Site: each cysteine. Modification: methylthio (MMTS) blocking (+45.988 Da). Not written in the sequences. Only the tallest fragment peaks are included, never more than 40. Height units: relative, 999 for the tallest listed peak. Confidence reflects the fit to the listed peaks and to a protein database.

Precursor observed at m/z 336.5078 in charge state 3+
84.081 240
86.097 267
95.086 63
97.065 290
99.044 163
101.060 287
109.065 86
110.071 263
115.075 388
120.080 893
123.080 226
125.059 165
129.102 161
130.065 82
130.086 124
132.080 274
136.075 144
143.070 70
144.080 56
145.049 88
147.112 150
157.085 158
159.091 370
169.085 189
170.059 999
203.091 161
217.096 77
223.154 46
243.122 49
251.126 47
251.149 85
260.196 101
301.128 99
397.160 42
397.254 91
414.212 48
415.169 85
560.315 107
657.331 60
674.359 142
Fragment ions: 84.081 = imm(K-NH3) | 86.097 = imm(L/I) | 110.071 = imm(H) | 120.080 = imm(F) | 129.102 = y(1)-H2O | 130.086 = y(1)-NH3 | 136.075 = imm(Y) | 147.112 = y(1) | 159.091 = imm(W) | 260.196 = y(2) | 397.254 = y(3) | 414.212 = internal YHL | 415.169 = internal NYH | 560.315 = y(4) | 657.331 = y(5)-NH3 | 674.359 = y(5)
Best hit: WFNYHLK (0.99)
Formula: C51H66N12O10 | Calculated monoisotopic mass: 1006.5025 Da | Precursor mass error: -0.9 ppm | Bonds covered: 5 of 6 | Source protein: Fimbrin (SAC6, P32599) | Protein positions: 296-302 | Neutral mass: 1006.502 Da

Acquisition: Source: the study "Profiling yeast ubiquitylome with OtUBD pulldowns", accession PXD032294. Sample species: Saccharomyces cerevisiae. Experimental condition: material: whole cell lysate, affinity pulldown eluate; medium: YPD; time: mid-exponential phase. Enzyme: trypsin. MS/MS acquired on Q Exactive.